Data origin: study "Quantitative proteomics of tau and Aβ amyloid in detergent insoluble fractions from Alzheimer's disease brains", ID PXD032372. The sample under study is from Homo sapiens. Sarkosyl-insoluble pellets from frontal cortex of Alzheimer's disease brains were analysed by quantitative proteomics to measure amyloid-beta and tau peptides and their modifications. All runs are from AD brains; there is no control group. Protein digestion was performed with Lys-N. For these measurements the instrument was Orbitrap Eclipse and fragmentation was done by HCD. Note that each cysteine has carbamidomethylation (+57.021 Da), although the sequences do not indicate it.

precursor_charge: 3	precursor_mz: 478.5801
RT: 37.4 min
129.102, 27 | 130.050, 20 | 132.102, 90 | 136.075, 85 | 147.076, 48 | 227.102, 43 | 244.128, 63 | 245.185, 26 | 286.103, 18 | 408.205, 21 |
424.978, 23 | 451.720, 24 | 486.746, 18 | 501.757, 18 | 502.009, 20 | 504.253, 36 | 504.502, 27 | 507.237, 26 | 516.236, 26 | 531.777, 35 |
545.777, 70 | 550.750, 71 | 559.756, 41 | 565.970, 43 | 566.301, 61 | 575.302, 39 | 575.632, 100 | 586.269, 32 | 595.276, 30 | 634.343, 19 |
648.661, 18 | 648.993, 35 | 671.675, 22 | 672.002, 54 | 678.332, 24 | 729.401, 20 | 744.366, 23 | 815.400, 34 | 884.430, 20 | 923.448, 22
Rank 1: KRDTAGDASESALL
Probability correct: 99%
Other possibilities: n/a
Share of listed intensity explained: 30%; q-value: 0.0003; Taxon: Homo sapiens; Measured neutral mass: 1432.718 Da; Order taken from the database: K1-D7
Annotation:
132.102 → y_1
550.750 → b_11-H2O++
559.756 → b_11++
815.400 → b_8
586.269 → b_12-H2O++
595.276 → b_12++
245.185 → y_2
516.236 → b_10++
507.237 → b_10-H2O++
451.720 → b_9++
744.366 → b_7
408.205 → b_8++